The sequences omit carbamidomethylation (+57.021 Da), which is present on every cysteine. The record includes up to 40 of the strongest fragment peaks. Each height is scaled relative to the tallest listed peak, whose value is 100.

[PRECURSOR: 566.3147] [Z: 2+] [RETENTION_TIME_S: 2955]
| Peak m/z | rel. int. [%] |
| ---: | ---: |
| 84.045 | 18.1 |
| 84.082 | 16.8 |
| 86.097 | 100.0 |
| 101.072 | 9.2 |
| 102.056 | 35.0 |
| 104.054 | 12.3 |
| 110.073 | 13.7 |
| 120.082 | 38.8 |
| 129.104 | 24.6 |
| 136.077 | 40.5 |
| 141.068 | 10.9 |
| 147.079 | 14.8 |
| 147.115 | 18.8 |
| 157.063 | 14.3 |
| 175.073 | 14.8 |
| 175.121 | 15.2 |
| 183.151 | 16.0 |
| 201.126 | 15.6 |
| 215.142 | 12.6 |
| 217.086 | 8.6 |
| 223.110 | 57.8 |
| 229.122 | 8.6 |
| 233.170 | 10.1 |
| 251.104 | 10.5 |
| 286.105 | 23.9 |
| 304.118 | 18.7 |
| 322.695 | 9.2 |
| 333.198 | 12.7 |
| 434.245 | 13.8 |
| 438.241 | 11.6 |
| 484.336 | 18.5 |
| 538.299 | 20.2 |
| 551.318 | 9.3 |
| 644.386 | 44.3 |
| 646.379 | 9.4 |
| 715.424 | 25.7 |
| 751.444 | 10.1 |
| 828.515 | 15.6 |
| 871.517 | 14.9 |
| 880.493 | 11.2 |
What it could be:
1) SSELAPITWK (0.99)
Mods: none
Formula: C52H82N12O16
Precursor mass error: +15.6 ppm
Intensity explained: 52%
Cleavages seen: 7 of 9
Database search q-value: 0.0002
Species: Homo sapiens
Specificity: one end was not made by the enzyme
Order taken from the database: P6-I7
Peak identities:
84.05	imm E-H2O
84.08	imm K-NH3
86.10	imm L/I
102.06	imm E
129.10	y(1)-H2O+
147.08	a(2)+
147.12	y(1)+
157.06	b(2)-H2O+
175.07	b(2)+
286.11	b(3)-H2O+
304.12	b(3)+
322.70	y(5)++
333.20	y(2)+
434.25	y(3)+
644.39	y(5)+
715.42	y(6)+
828.52	y(7)+

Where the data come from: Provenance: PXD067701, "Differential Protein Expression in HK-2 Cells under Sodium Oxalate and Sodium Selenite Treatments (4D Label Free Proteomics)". Biological source: Homo sapiens. Experimental condition: strain: HK-2; material: cells. The proteins were cleaved with trypsin. The peptide ions were fragmented by HCD; the mass spectrometer was Q Exactive.